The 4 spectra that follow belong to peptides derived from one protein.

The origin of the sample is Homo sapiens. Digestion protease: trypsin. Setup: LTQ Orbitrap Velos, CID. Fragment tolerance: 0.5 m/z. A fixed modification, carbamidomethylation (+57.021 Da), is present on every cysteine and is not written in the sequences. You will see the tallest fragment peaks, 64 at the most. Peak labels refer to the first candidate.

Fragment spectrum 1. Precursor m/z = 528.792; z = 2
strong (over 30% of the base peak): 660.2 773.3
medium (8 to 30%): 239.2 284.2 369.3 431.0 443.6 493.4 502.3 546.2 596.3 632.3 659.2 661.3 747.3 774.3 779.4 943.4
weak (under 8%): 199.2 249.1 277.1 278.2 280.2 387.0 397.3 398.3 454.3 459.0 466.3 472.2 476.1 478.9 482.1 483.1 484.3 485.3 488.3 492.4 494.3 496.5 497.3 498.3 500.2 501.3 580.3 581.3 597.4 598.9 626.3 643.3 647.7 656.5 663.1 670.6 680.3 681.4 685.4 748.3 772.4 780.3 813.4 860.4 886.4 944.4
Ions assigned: {"y_3 +M(ox)VR(+10)": 431.0, "y_4 +D": 546.2, "y_5 +N": 660.2, "y_6 +I": 773.3, "y_7 +L": 886.4, "y_7(2+)": 443.6, "y_8 +G": 943.4, "y_8(2+)": 472.2, "b_4": 397.3, "b_6 +ND": 626.3, "y_5-NH3": 643.3, "b_5-H2O": 493.4, "y_2 or b_3": 284.2, "y_5 isotope": 661.3, "y_6 isotope": 774.3, "y_8 isotope": 944.4}
Ranked matches:
- IGLINDM(ox)VR(+10) [0.99]

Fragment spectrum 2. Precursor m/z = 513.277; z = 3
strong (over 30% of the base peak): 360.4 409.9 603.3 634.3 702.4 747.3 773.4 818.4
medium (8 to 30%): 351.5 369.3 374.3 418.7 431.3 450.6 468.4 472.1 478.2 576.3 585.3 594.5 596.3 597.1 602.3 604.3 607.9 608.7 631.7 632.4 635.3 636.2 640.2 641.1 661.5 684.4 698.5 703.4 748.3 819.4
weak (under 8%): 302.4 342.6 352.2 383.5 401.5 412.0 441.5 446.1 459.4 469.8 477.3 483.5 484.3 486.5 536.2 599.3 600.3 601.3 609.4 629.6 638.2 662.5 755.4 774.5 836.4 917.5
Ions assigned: {"y_3 +YLK(+8)": 431.3, "y_5 +TA": 603.3, "y_6 +V": 702.4, "y_7 +A": 773.4, "y_10(2+) +HQL": 576.3, "y_11(2+) +Q": 640.2, "b_6(2+)": 383.5, "b_7 +A": 836.4, "b_7(2+)": 418.7, "b_8(2+) +V": 468.4, "y_5-H2O": 585.3, "b_5-H2O": 634.3, "b_6-H2O(2+)": 374.3, "b_7-H2O": 818.4, "b_7-H2O(2+)": 409.9, "b_8-H2O": 917.5, "y_5 isotope": 604.3, "b_5-H2O isotope": 635.3, "y_6 isotope": 703.4, "y_7 isotope": 774.5, "b_7-H2O isotope": 819.4}
Ranked matches:
- EEQHQLAVTAYLK(+8) [0.99]

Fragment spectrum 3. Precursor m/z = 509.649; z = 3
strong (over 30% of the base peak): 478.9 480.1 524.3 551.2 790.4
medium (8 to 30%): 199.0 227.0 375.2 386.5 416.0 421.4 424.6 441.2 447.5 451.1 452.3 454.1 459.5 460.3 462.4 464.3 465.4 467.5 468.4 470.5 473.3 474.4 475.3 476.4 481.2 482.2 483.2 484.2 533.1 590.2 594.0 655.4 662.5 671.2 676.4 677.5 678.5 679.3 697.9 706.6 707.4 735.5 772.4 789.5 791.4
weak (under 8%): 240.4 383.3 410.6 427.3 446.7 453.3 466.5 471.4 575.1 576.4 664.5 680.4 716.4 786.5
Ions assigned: {"y_3 +PTR(+10)": 383.3, "y_4 +P": 480.1, "y_5 +A": 551.2, "y_6 +Q": 679.3, "b_6": 678.5, "b_7 +G": 735.5, "b_10(2+) +LQA": 524.3, "y_4 isotope": 481.2, "y_6 isotope": 680.4}
Ranked matches:
- R(+10)LATLLGLQAPPTR(+10) [0.99]

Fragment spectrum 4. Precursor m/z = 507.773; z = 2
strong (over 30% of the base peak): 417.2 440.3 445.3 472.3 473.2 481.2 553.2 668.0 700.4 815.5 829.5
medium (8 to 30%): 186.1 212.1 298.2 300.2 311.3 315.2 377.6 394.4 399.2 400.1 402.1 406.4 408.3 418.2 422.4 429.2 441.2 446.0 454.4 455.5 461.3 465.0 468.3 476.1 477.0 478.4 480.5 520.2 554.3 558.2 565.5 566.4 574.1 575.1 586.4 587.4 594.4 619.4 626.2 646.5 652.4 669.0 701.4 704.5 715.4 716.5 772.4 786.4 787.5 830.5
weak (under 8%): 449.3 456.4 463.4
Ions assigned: {"y_2 +GK(+8)": 212.1, "y_3 +V": 311.3, "y_4 +E": 440.3, "y_5 +L": 553.2, "y_6 +F": 700.4, "y_7 +E": 829.5, "y_8(2+) +N": 472.3, "b_2 +AN": 186.1, "b_3 +E": 315.2, "y_8-H2O(2+)": 463.4, "b_3-NH3": 298.2, "b_7-NH3": 786.4, "y_4 isotope": 441.2, "y_5 isotope": 554.3, "y_6 isotope": 701.4, "y_7 isotope": 830.5}
Ranked matches:
- ANEFLEVGK(+8) [0.99]

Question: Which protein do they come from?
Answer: Eukaryotic translation initiation factor 3 subunit A (EIF3A, Q14152).

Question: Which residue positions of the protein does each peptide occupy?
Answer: ANEFLEVGK (15-23), RLATLLGLQAPPTR (354-367), IGLINDMVR (368-376), EEQHQLAVTAYLK (547-559).

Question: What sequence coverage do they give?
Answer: Together they cover 45 out of 1382 residues (3%).